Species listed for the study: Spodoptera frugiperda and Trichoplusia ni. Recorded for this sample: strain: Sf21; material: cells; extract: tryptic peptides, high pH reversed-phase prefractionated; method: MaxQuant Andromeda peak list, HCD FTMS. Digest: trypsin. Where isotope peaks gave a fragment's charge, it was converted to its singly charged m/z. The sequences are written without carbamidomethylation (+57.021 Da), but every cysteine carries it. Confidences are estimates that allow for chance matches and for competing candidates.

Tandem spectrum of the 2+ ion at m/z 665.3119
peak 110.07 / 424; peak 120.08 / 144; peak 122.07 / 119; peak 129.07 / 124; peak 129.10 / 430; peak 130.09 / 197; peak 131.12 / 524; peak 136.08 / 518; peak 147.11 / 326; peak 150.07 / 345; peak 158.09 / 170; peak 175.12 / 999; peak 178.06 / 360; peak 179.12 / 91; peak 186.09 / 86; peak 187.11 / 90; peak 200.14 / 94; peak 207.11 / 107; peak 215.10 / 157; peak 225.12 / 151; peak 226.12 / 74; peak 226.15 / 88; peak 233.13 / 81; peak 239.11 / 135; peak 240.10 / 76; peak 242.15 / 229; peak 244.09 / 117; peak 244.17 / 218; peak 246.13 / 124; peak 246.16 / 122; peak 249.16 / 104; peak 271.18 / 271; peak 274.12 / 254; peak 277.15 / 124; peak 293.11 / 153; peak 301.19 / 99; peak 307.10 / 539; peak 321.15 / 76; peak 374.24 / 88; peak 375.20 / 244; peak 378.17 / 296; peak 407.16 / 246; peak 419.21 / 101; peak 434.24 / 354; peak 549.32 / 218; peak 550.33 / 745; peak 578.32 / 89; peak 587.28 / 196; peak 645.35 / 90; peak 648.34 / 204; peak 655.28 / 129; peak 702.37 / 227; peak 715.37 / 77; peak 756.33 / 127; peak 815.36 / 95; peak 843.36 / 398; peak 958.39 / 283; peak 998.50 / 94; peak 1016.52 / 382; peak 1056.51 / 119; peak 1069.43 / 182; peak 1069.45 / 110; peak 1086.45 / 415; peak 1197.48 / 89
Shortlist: {"LCIQNNPN[Deamidated]EAR": "95%"}
Mods: deamidation on N8
Elemental formula: C53H88N18O20S
Precursor error: -3.8 ppm
Matched intensity: 17%
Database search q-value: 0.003
Observed mass: 1328.609 Da
Order not fixed by the main ion series: L1-C2, I3-Q4, P7-N8
Fragment matches: y1 = 175.12; y2 = 246.16; y3 = 375.20; y5 = 587.28; y7 = 815.36; y9 = 1056.51; b2 = 274.12; y1-NH3 = 158.09; a2 = 246.13